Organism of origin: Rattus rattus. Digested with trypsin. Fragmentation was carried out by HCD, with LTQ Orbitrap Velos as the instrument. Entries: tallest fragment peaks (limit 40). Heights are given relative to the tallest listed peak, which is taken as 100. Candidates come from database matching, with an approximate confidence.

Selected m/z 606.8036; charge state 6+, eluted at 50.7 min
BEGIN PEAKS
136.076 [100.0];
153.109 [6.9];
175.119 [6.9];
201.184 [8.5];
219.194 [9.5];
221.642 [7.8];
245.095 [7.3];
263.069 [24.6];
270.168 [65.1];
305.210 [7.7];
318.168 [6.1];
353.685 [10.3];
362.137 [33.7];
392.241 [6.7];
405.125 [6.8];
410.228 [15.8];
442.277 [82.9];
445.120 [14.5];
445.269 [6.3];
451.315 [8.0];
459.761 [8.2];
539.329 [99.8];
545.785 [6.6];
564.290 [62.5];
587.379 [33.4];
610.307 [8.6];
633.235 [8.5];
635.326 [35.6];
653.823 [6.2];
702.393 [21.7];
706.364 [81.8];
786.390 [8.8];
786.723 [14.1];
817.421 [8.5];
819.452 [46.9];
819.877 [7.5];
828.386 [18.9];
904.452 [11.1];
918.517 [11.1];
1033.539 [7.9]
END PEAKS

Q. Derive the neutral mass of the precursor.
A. 3634.778 Da = 6 × (m/z − 1.00728).

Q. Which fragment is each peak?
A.
- y1 +R, 175.119
- y4 +PLG, 442.277
- y4^2, 221.642
- y5 +P, 539.329
- y5^2, 270.168
- y6 +Y, 702.393
- y7 +D, 817.421
- y8 +S, 904.452
- y18^3, 786.390
- b1 +(+304.21)-S, 392.241
- b3 +GD, 564.290
- b4 +A, 635.326
- b5 +A, 706.364
- b6 +I, 819.452
- b7 +V, 918.517
- b8 +D, 1033.539
- internal PM(+15.99), 245.095
- internal DM(+15.99), 263.069
- internal VDM(+15.99), 362.137
- internal PM(+15.99)C(+57.02), 405.125
- internal PGK(+304.21), 587.379
- internal PM(+15.99)C(+57.02)VE, 633.235
- imm. Y, 136.076
- intact tag, 305.210
- y18^3+i, 786.723

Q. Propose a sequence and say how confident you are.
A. (+304.21)-SGDAAIVDM(+15.99)VPGK(+304.21)PM(+15.99)C(+57.02)VESFSDYPPLGR 98%

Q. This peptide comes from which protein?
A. Elongation factor 1-alpha 1 (Eef1a1, P62630, Rattus norvegicus), residues 396 to 423 (shared; other genes: 3).

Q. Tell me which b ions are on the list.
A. b1, b3, b4, b5, b6, b7 and b8.

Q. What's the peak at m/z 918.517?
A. The ion observed at m/z 918.517 is b7. It represents the first 7 residues (SGDAAIV), charge 1+.